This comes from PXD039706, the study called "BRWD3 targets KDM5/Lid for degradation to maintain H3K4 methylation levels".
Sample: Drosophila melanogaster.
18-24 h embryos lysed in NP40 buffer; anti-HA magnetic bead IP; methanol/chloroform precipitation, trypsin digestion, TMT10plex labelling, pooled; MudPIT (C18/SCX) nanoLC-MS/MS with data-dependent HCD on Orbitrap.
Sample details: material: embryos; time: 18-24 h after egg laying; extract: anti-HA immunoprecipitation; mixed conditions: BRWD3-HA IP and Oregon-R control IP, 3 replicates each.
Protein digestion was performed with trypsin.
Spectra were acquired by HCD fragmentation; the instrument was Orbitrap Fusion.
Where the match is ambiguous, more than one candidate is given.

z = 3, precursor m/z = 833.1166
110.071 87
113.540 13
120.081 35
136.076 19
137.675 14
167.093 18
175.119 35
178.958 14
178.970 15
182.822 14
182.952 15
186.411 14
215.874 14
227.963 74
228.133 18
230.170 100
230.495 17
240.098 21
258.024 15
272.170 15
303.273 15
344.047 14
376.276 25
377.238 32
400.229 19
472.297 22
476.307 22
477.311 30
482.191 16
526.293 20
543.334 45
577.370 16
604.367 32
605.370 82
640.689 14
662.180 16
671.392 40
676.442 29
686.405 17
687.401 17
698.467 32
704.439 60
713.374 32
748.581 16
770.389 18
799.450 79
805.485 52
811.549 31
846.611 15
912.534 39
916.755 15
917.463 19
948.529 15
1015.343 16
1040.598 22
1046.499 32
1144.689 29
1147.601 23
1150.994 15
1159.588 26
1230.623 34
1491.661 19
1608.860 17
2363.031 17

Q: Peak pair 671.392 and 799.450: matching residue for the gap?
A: The gap equals 128.058 and corresponds to glutamine (Q), which has a residue mass of 128.059.

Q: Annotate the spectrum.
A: 110.071 imm. H | 120.081 imm. F | 175.119 y1 | 230.170 tag ion | 472.297 b2 | 543.334 b3 | 671.392 b4 | 713.374 y6 | 770.389 y7 | 799.450 b5 | 912.534 b6 | 917.463 y8 | 1040.598 b7 | 1046.499 y9 | 1159.588 y10 | 1230.623 y11

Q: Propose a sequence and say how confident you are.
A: (+229.16)-ELAQQIQQVAIEFGSNTHVR
Probability: 0.99

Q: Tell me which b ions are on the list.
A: b2, b3, b4, b5, b6 and b7.

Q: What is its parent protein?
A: RNA helicase (DmRH5, Q8MZI3), residues 241 to 260.